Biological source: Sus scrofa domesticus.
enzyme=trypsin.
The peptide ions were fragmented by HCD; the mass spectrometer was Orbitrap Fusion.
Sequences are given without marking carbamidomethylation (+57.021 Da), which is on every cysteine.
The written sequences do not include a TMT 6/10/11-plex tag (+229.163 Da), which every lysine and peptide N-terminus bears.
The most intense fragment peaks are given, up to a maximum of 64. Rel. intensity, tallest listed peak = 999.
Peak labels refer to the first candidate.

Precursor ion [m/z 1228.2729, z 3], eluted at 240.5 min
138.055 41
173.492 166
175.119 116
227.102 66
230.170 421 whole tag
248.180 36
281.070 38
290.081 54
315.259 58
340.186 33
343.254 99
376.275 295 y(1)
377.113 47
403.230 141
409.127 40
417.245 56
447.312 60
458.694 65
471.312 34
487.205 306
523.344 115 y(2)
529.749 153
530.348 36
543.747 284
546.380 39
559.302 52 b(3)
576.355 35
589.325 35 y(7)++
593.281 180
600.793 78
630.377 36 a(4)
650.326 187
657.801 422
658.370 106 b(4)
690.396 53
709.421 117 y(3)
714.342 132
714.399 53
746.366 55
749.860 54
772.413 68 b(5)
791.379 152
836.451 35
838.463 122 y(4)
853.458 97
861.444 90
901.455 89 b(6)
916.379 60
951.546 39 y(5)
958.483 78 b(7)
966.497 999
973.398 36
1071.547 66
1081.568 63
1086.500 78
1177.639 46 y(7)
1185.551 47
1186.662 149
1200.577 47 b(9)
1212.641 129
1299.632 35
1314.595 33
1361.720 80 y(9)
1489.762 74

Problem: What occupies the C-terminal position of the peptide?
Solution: K = lysine.

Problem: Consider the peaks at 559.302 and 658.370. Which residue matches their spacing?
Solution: Subtraction gives 99.068, which matches the residue mass of valine (V) (99.068).

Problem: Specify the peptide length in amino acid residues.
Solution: Number of residues: 28.

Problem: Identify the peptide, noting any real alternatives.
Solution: SQNVNEGQNVLFSCEISGEPSPEIEWFK (prob. 0.99)

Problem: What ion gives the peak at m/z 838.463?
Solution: Identity of m/z 838.463: y(4) - the last 4 residues (EWFK), charge 1+.

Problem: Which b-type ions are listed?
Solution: b3, b4, b5, b6, b7 and b9.